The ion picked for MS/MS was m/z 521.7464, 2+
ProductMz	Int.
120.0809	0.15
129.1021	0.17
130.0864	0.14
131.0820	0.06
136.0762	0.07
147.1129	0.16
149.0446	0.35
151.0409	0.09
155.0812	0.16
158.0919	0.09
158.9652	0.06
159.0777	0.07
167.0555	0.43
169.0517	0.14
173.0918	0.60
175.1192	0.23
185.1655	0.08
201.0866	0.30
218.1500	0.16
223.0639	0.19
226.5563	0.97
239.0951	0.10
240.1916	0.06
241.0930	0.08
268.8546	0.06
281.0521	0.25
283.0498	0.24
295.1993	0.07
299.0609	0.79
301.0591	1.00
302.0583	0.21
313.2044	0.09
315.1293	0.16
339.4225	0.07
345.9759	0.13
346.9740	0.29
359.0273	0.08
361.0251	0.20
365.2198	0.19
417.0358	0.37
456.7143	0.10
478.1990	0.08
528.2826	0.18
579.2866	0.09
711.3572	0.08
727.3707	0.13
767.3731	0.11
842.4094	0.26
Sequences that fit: {"AEDAQYFAK": "99%"}
Error: +1.5 ppm
Cleavages seen: 6 of 8
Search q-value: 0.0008
Precursor neutral mass: 1041.478 Da
Residues whose order the peaks leave open: A1-E2, A4-Q5
Assigned peaks: y1 at 147.1129, y2 at 218.1500, y3 at 365.2198, y4 at 528.2826, y6 at 727.3707, y7 at 842.4094, b2 at 201.0866, y1-H2O at 129.1021, y1-NH3 at 130.0864, a2 at 173.0918, internal DAQ at 315.1293, Imm-F at 120.0809, Imm-Y at 136.0762

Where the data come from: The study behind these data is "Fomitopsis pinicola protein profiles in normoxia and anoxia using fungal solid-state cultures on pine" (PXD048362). The sample under study is from Fomitopsis pinicola. Cleaved with trypsin. Instrument: Orbitrap Exploris 480.